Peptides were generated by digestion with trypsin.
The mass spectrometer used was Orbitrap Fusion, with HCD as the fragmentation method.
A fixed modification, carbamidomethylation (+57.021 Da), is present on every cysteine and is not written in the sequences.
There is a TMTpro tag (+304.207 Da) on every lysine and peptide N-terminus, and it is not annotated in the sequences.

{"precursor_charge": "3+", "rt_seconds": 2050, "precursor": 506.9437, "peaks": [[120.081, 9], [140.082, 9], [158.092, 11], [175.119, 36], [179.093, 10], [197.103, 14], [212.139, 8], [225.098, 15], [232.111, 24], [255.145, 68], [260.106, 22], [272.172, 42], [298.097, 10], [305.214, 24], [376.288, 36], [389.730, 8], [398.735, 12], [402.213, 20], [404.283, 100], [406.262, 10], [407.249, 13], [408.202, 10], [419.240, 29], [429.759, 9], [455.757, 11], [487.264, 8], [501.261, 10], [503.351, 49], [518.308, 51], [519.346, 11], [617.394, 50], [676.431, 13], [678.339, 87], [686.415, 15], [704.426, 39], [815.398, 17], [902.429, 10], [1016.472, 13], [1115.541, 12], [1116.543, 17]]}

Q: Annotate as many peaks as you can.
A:
  120.081 immonium F
  158.092 y(1)-NH3
  175.119 y(1)
  197.103 int(SH-CO)
  225.098 int(SH)
  232.111 int(CV-CO)
  255.145 y(2)-NH3
  260.106 int(CV)
  272.172 y(2)
  298.097 int(HC)
  305.214 cleaved tag
  376.288 a(1)
  402.213 y(3)-NH3
  404.283 b(1)
  408.202 y(6)++
  419.240 y(3)
  501.261 b(6)++
  503.351 b(2)
  518.308 y(4)
  617.394 b(3)
  676.431 a(4)
  678.339 y(5)
  686.415 b(4)-H2O
  704.426 b(4)
  815.398 y(6)
  902.429 y(7)
  1016.472 y(8)
  1115.541 y(9)

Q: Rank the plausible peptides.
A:
  VVNSHCVFPR | 99%